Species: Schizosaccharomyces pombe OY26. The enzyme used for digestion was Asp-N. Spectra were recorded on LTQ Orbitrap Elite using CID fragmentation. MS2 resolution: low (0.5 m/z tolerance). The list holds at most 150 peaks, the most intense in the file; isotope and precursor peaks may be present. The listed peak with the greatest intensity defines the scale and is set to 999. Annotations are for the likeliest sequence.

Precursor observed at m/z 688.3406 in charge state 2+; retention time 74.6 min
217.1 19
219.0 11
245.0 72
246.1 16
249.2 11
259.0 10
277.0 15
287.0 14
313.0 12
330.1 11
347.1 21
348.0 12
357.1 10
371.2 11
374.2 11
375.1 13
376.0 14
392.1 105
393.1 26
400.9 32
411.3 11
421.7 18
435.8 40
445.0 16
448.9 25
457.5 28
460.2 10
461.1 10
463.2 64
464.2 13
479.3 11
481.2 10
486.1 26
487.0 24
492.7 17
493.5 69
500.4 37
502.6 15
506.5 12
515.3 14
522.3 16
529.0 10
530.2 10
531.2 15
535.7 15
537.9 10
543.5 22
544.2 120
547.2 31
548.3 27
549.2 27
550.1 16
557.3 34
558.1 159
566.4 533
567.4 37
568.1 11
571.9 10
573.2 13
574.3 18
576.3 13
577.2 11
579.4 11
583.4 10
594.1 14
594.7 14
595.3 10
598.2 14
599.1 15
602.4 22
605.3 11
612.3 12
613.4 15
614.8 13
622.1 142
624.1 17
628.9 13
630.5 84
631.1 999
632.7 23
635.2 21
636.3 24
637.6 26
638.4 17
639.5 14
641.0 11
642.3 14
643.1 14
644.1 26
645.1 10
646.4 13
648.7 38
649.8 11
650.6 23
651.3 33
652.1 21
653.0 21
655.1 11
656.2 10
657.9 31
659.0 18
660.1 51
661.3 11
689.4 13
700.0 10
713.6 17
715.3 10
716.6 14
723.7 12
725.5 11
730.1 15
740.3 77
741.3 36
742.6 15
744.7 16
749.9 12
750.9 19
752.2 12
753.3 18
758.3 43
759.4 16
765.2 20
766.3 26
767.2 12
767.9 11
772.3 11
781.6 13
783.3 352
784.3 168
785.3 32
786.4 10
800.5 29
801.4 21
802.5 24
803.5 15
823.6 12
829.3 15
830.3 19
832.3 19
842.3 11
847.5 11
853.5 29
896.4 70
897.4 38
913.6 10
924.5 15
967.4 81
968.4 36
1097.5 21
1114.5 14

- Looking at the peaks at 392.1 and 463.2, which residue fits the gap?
  A residue mass of 71.0, that of alanine (A), matches the observed gap of 71.1.

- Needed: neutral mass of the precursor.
  From (m/z − 1.00728) × 2 we get 1374.667 Da.

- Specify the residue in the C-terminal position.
  G (glycine).

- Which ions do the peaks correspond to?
  547.2 (y4), 800.5 (y6 +PR), 566.4 (y9²⁺ +FAL), 631.1 (y10²⁺ +E), 245.0 (b2 +DE), 392.1 (b3 +F), 463.2 (b4 +A), 783.3 (y6-NH3), 896.4 (y7-NH3), 622.1 (y10-H2O²⁺), 1097.5 (b9-NH3), 558.1 (b5-H2O or b9²⁺), 967.4 (b8-H2O or y8-NH3), 393.1 (b3+i), 464.2 (b4+i), 784.3 (y6-NH3+i), 897.4 (y7-NH3+i)

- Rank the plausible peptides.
  DEFALPRREWG (almost certain)

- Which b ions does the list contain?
  b2, b3 and b4.